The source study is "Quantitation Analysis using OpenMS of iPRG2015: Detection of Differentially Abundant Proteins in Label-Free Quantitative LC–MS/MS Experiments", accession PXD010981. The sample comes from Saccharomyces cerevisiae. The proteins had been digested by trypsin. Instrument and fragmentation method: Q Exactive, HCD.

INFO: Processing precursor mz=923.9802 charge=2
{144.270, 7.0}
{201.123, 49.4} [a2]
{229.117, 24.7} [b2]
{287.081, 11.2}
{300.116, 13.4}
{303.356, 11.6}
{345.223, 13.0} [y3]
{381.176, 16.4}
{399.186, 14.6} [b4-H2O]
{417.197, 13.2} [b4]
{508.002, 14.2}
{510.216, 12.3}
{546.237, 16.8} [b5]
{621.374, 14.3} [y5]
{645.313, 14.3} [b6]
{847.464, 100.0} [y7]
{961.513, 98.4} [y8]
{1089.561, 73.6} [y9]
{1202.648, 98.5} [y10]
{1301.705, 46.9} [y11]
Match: DISTEVLQNPELYGLR (confidence 99%)
Formula: C81H131N21O28
Protein's organism: Saccharomyces cerevisiae
Residues whose order the peaks leave open: D1-I2, S3-T4, P10-E11, L12-Y13, G14-R16